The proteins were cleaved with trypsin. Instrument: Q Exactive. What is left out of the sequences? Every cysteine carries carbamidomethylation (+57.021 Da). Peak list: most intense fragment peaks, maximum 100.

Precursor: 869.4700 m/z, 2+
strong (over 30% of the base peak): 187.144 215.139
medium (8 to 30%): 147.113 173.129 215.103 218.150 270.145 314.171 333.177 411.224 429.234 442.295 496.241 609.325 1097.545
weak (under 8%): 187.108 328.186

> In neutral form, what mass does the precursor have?
1736.925 Da, found by subtracting 1.00728 from the m/z and multiplying the difference by 2.

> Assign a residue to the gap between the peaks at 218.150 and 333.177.
The match is aspartate (D): gap 115.027, residue mass 115.027.

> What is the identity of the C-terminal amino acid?
That is lysine (K).

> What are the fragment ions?
147.113: y1, 218.150: y2, 333.177: y3, 496.241: y4, 609.325: y5, 1097.545: y10, 215.139: b2, 429.234: b4, 411.224: b4-H2O, 187.144: a2, 187.108: internal VD-CO, 215.103: internal VD, 314.171: internal VDV, 328.186: internal IVD

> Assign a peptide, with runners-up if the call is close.
TIVDVLNATTTLYDAK, very high, 99%

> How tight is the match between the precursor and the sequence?
The m/z calculates to 869.4671, so the error is +3.3 ppm.

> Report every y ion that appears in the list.
y1, y2, y3, y4, y5 and y10.

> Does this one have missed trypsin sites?
Missed sites: 0.

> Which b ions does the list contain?
b2 and b4.